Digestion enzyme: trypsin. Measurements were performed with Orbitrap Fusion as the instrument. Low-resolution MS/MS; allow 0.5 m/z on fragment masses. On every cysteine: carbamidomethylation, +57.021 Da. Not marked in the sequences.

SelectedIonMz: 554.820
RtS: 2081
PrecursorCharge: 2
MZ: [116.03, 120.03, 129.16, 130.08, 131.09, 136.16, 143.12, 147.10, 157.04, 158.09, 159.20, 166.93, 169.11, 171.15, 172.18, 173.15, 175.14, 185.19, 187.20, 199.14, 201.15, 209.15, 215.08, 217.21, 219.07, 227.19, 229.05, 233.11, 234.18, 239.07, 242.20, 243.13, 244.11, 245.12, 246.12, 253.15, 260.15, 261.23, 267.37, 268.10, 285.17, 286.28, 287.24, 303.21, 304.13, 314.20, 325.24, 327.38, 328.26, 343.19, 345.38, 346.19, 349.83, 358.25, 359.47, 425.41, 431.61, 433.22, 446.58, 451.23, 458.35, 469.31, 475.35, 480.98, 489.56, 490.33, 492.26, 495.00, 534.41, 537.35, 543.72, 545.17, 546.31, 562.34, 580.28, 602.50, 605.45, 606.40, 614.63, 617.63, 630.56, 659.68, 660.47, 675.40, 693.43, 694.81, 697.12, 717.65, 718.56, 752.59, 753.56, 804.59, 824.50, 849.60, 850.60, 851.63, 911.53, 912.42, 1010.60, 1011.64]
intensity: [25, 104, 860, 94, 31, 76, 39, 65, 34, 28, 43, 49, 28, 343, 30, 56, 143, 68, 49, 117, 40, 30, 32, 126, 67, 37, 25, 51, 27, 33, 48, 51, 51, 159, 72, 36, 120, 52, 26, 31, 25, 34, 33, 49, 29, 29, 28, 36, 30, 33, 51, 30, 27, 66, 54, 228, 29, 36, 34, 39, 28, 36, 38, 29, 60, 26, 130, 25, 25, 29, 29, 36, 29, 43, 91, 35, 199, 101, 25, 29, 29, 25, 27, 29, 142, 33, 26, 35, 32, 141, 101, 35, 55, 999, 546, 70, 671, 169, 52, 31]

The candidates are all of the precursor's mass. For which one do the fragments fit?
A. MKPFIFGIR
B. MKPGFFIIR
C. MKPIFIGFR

Chosen: A (MKPFIFGIR).

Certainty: 0.99
Peak identities: 120.03: imm F; 175.14: y1; 242.20: b2-H2O; 243.13: b2-NH3; 260.15: b2; 345.38: y3; 425.41: y7^2+; 475.35: y4-NH3; 492.26: y4; 605.45: y5; 606.40: y5 isotope; 752.59: y6; 849.60: y7; 850.60: y7 isotope